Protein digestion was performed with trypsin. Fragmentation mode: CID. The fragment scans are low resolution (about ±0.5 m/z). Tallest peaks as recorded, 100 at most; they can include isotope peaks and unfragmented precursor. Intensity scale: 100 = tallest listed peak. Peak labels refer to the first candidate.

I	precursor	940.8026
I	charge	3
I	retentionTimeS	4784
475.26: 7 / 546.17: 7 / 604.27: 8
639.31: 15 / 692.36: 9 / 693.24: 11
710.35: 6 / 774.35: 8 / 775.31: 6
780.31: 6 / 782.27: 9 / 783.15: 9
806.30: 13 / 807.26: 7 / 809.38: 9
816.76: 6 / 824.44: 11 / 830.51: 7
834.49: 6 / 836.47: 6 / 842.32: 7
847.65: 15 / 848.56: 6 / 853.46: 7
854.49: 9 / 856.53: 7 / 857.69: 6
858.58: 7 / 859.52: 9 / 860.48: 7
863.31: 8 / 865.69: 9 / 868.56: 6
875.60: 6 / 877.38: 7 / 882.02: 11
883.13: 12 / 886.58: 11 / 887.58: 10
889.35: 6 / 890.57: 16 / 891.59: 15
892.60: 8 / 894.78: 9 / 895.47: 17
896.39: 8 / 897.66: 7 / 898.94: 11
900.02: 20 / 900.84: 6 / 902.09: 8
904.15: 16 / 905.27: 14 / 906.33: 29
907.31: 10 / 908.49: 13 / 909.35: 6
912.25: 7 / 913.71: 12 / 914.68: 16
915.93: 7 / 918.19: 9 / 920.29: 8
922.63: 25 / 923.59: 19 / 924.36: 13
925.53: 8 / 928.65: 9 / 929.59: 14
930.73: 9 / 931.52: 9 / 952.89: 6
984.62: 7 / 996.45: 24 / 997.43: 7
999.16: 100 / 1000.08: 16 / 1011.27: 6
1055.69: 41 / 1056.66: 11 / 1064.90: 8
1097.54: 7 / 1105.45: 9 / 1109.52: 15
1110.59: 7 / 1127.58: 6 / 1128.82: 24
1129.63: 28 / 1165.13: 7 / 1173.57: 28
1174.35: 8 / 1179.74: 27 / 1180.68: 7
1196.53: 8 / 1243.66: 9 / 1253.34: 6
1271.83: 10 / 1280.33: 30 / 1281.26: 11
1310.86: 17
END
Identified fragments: y4 at 475.26, y5 at 546.17, y6 at 693.24, y7 at 780.31, y8 at 895.47, y9 at 996.45, y19²⁺ at 984.62, b7 at 782.27, b8 at 853.46, b23²⁺ at 1173.57, b25²⁺ at 1280.33, y8-H2O at 877.38, b8-NH3 at 836.47, b21-H2O²⁺ at 1055.69, y10 or b11 at 1109.52, y11 or b12 at 1196.53, y8 isotope at 896.39, y9 isotope at 997.43
Rank 1: LLEAQNLAANASIEGESLTDSFANVDK
Confidence: very likely
Lower-ranked matches: n/a
Modifications: none; Theoretical neutral mass: 2819.3825 Da; Error: +1.2 ppm; Matched intensity: 20%; Bond coverage: 9 of 26; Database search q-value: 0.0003